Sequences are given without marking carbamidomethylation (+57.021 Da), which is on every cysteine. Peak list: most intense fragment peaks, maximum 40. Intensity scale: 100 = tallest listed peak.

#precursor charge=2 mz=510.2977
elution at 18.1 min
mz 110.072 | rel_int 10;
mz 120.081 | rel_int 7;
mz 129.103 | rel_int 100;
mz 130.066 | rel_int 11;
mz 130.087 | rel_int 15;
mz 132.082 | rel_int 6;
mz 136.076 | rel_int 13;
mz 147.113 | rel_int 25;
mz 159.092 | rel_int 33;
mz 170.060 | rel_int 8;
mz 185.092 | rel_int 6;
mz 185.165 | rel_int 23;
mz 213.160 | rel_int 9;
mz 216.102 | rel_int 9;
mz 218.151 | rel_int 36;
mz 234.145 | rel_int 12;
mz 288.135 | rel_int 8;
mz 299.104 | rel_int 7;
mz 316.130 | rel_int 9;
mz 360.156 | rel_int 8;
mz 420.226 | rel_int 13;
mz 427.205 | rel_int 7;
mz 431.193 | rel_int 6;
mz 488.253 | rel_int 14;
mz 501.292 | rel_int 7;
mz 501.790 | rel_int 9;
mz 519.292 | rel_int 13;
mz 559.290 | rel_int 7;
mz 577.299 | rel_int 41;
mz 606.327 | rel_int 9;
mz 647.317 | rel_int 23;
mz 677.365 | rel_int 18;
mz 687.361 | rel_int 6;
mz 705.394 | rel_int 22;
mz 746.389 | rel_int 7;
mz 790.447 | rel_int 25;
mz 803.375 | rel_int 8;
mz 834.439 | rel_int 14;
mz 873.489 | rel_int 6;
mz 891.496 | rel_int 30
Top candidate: KTIASVWSK (0.99)
Mods: none
Formula: C47H78N12O13
Monoisotopic mass: 1018.5811 Da
Share of listed intensity explained: 49%
Bond coverage: 8 of 8
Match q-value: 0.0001
Protein: Hemoglobin, beta adult 2 (hbba2, Q6ZM12)
Position in protein: 10-18
Protein's organism: Danio rerio
Observed mass: 1018.581 Da
Ions assigned:
| m/z | ion |
|---|---|
| 129.103 | y1-18 |
| 130.087 | y1-17 |
| 147.113 | y1 |
| 159.092 | immonium W |
| 234.145 | y2 |
| 420.226 | y3 |
| 501.292 | precursor-18(2+) |
| 501.790 | precursor-17(2+) |
| 519.292 | y4 |
| 606.327 | y5 |
| 677.365 | y6 |
| 790.447 | y7 |
| 873.489 | b8 |
| 891.496 | y8 |
Apparently also in the isolation window: WEKPFDAK, charge 2, m/z 510.76; its peaks: y2 218.151, b2 316.130, y5 577.299, y6 705.394, b6 803.375, y7 834.439

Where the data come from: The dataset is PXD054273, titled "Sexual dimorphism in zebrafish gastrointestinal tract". Sample: Danio rerio. Sample details: material: gastrointestinal tract. The sample was digested using trypsin. Mass spectrometer: Q Exactive HF. Fragmentation method: HCD.